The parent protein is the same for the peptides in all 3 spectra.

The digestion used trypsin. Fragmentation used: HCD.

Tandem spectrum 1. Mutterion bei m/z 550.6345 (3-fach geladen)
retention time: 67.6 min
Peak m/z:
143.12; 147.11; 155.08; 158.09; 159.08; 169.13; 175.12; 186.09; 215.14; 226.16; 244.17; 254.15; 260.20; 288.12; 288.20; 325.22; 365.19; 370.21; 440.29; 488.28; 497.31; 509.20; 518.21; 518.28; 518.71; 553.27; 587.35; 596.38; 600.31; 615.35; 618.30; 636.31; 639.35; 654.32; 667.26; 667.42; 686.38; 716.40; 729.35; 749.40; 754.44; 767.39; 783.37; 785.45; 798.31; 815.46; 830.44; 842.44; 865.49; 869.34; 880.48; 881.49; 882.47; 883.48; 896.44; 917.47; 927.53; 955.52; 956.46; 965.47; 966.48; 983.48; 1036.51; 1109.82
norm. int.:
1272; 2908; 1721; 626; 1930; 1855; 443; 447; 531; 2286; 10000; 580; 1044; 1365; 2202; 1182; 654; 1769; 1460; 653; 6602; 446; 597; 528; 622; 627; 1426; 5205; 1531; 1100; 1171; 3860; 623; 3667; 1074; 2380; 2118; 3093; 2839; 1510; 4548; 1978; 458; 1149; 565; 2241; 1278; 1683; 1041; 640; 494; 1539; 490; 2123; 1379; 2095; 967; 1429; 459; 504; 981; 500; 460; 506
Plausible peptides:
- GIGHSTTIESAVGPVPK 0.99
Identified fragments: 143.12 (a2+), 147.11 (y1+), 155.08 (internal GP), 159.08 (internal SA), 215.14 (internal TI), 226.16 (y2-H2O+), 244.17 (y2+), 254.15 (internal VGP), 288.12 (internal ESA), 325.22 (y3-H2O+), 365.19 (b4+), 440.29 (y4+), 497.31 (y5+), 553.27 (b6+), 596.38 (y6+), 636.31 (b7-H2O+), 654.32 (b7+), 667.42 (y7+), 749.40 (b8-H2O+), 754.44 (y8+), 767.39 (b8+), 865.49 (y9-H2O+), 883.48 (y9+), 896.44 (b9+), 965.47 (b10-H2O+), 983.48 (b10+), 1036.51 (b11-H2O+)

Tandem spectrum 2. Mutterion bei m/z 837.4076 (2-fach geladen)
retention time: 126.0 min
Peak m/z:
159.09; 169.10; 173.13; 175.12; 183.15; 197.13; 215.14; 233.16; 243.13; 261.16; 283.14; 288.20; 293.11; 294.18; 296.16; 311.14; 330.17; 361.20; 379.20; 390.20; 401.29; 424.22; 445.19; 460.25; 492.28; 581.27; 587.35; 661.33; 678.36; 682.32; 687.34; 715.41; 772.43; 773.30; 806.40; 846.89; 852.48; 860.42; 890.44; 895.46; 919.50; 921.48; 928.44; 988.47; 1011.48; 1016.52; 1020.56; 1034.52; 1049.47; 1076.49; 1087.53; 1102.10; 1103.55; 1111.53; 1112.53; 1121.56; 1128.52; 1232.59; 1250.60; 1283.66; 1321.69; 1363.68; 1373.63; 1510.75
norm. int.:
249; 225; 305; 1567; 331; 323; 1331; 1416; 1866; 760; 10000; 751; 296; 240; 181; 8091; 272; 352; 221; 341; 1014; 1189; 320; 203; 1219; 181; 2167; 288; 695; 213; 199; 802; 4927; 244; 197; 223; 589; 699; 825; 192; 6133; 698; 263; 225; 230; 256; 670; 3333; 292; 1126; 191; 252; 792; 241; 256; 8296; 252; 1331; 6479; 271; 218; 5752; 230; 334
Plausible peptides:
- YFLESDFGQGEILR 0.90
Identified fragments: 175.12 (y1+), 215.14 (internal LE-CO), 233.16 (internal FL-CO), 243.13 (internal LE), 261.16 (internal FL), 283.14 (a2+), 288.20 (y2+), 311.14 (b2+), 330.17 (internal LES), 390.20 (internal FLE), 401.29 (y3+), 424.22 (b3+), 445.19 (internal LESD), 460.25 (y8++), 587.35 (y5+), 715.41 (y6+), 772.43 (y7+), 919.50 (y8+), 1016.52 (y9-H2O+), 1034.52 (y9+), 1103.55 (y10-H2O+), 1121.56 (y10+), 1232.59 (y11-H2O+), 1250.60 (y11+), 1363.68 (y12+), 1510.75 (y13+)

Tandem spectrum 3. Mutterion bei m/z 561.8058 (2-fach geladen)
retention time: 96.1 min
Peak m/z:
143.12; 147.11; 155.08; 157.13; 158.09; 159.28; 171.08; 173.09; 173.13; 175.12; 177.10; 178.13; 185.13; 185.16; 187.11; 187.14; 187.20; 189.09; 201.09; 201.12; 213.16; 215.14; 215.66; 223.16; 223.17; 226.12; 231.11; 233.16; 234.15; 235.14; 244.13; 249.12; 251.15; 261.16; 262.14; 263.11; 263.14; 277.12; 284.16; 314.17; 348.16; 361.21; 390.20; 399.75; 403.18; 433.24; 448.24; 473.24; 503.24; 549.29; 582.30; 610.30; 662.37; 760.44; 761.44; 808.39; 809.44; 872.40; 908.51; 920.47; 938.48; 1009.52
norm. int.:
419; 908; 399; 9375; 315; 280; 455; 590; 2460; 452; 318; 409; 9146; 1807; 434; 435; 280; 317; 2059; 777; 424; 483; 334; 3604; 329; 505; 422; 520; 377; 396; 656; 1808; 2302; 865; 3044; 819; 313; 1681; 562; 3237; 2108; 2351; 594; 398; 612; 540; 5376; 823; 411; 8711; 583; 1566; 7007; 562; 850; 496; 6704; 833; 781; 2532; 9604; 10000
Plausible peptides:
- IAEFLTSVDK 0.99
Identified fragments: 147.11 (y1+), 157.13 (a2+), 171.08 (internal TS-H2O), 173.09 (internal AE-CO), 185.13 (b2+), 187.11 (internal SV), 187.14 (internal LT-CO), 189.09 (internal TS), 201.09 (internal AE), 215.14 (internal LT), 233.16 (internal FL-CO), 244.13 (y2-H2O+), 249.12 (internal EF-CO), 261.16 (internal FL), 262.14 (y2+), 277.12 (internal EF), 314.17 (b3+), 348.16 (internal AEF), 361.21 (y3+), 390.20 (internal EFL), 403.18 (internal TSVD), 448.24 (y4+), 549.29 (y5+), 662.37 (y6+), 809.44 (y7+), 920.47 (y8-H2O+), 938.48 (y8+), 1009.52 (y9+)

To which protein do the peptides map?
Type I restriction-modification system, S subunit (hsdS, Q6MH62, Bdellovibrio bacteriovorus).

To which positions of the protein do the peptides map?
YFLESDFGQGEILR (120-133), IAEFLTSVDK (164-173), GIGHSTTIESAVGPVPK (200-216).

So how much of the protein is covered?
Together they cover 41 out of 417 residues (10%).